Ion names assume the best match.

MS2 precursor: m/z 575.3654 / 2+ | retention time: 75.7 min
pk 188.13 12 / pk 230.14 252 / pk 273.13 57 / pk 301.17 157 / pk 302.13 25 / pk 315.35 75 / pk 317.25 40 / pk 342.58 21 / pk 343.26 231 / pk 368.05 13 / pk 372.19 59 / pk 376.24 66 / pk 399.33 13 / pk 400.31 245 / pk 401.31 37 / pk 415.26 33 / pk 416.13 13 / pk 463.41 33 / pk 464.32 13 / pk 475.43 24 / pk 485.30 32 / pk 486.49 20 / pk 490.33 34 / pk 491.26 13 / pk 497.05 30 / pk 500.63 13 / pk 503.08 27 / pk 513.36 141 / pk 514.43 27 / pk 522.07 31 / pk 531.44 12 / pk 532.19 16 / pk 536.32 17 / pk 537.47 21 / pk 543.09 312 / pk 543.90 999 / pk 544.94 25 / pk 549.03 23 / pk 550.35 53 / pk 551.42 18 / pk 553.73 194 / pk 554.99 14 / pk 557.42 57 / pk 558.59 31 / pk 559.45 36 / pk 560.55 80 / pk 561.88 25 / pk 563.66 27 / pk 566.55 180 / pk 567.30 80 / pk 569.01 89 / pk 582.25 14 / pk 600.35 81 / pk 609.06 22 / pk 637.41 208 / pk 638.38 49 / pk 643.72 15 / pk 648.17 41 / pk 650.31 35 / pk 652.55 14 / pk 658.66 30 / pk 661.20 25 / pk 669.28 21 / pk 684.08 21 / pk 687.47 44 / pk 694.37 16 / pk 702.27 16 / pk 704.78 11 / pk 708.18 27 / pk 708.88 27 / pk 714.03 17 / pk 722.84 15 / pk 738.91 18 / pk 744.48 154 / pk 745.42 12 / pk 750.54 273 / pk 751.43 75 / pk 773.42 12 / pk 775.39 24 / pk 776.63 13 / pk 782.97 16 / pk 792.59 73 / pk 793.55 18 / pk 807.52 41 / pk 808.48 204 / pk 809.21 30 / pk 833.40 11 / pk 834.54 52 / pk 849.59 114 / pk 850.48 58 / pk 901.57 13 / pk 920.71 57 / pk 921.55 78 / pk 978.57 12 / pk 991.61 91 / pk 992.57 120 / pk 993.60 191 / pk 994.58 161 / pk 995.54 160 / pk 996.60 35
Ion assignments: b1 301.17, y1 376.24, b2 400.31, b2 M+1 401.31, y2 463.41, y2 M+1 464.32, a3 485.30, b3 513.36, b3 M+1 514.43, y3 550.35, y3 M+1 551.42, prec-H2O++ 566.55, b4 600.35, y4 637.41, y4 M+1 638.38, b5 687.47, y5 750.54, y5 M+1 751.43, y6 849.59, y6 M+1 850.48
Suggested sequence: (tmt)-AVLSSSK(tmt) - 99%
PTMs: a TMT 6/10/11-plex tag on the N-terminus and a TMT 6/10/11-plex tag on K7 | Mass error: -0.7 ppm | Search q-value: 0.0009 | Species: Homo sapiens | Neutral mass: 1148.716 Da

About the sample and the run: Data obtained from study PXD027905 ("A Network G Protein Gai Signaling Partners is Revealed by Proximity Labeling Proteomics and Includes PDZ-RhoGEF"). The sample was obtained from Homo sapiens. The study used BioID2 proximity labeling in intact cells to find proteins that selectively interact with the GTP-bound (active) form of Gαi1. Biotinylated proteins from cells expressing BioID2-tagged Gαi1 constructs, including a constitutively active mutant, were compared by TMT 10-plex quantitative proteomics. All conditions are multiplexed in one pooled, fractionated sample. Peptides were generated by digestion with trypsin. Fragmentation by CID; spectra measured on Orbitrap Fusion. MS2 resolution: low (0.5 m/z tolerance).